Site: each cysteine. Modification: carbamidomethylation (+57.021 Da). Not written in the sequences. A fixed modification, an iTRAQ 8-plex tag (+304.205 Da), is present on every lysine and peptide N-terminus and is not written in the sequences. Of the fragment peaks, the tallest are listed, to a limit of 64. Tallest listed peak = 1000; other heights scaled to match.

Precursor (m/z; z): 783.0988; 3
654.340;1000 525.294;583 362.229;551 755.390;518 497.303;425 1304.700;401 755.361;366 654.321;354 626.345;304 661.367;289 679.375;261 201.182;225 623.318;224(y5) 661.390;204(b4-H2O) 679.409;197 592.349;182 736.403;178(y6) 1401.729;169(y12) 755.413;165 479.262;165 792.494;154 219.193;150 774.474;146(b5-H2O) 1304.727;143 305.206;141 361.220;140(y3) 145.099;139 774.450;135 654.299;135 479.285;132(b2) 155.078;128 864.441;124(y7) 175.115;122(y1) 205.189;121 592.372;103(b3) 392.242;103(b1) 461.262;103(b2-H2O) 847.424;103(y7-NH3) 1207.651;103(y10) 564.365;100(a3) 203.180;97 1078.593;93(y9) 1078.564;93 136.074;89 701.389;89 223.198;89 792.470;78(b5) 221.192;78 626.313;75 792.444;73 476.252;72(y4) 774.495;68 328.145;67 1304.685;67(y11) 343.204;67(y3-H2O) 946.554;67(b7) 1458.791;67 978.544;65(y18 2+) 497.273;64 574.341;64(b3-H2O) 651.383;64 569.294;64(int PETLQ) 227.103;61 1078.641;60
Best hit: SSISIPGPPETLQIFDVSR
ID confidence: confident, 99%
Mods: only the fixed ones
Chemical formula: C98[13C]7H171N26[15N]O33
Calculated monoisotopic mass: 2346.2738 Da
Precursor error: +0.3 ppm
Intensity explained: 24%
Bonds covered: 14 of 18
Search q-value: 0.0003
Protein match: Titin (TTN, A0ABI8A553)
Protein's organism: Felis catus

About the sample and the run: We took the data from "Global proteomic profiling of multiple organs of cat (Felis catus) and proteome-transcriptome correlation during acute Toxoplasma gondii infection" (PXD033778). Species sampled: Felis catus. Experimental condition: time: 7 days post-infection. Digestion of the proteins employed trypsin. The instrument was TripleTOF 5600.